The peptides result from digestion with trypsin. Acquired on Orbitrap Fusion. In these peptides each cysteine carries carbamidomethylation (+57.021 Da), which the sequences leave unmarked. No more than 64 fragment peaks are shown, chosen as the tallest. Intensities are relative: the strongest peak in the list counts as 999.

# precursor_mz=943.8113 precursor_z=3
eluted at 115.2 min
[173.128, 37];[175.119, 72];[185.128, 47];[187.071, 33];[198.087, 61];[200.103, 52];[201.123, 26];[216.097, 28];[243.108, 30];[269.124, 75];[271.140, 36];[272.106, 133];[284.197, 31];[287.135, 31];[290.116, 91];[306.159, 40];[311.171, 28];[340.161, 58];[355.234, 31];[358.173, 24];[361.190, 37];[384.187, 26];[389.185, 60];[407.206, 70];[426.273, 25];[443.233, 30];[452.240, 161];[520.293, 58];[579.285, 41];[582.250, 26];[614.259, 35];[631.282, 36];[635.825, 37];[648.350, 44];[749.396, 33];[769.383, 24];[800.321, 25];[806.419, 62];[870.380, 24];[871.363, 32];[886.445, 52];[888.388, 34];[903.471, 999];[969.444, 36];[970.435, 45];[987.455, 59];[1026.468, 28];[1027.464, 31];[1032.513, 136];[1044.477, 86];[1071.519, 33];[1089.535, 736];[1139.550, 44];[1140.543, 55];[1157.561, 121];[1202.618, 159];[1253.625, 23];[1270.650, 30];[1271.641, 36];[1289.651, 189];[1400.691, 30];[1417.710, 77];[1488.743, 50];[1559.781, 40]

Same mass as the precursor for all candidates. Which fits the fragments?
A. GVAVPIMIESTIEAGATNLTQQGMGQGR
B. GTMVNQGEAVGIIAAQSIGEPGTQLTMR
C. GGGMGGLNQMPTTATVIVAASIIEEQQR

Select B (GTMVNQGEAVGIIAAQSIGEPGTQLTMR).

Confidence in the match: very high, 99%
Interpreted peaks:
* 903.47 = y8
* 1089.54 = y10
* 1289.65 = y12
* 452.24 = y8^2
* 1202.62 = y11
* 1032.51 = y9
* 272.11 = b3-H2O
* 1157.56 = b12
* 290.12 = b3
* 1044.48 = b11
* 1417.71 = y13
* 269.12 = AQS-H2O internal
* 175.12 = y1
* 407.21 = y3
* 806.42 = y7
* 198.09 = QS-H2O internal
* 389.19 = b4
* 987.46 = b10
* 520.29 = y4
* 1140.54 = b12-NH3
* 200.10 = AQ internal
* 886.45 = y8-NH3
* 1488.74 = y14
* 185.13 = IA internal
* 970.44 = b10-NH3
* 1139.55 = b12-H2O
* 648.35 = y5
* 1559.78 = y15
* 306.16 = y2
* 173.13 = SI-CO internal
* 361.19 = a4
* 1271.64 = y12-H2O
* 969.44 = b10-H2O
* 271.14 = AAQ internal
* 631.28 = b6
* 614.26 = b6-NH3
* 888.39 = b9
* 1071.52 = y10-H2O
* 749.40 = y6
* 187.07 = GE internal
* 871.36 = b9-NH3
* 1027.46 = b11-H2O+i
* 284.20 = GII internal
* 287.14 = AQS internal
* 355.23 = GIIA internal
* 243.11 = NQ internal
* 1400.69 = y13-NH3
* 443.23 = y8-H2O^2
* 1270.65 = b13
* 216.10 = QS internal
* 1026.47 = b11-H2O
* 201.12 = SI internal
* 384.19 = PGTQ internal
* 800.32 = b8-NH3
* 358.17 = AAQS internal
* 870.38 = b9-H2O
* 1253.63 = b13-NH3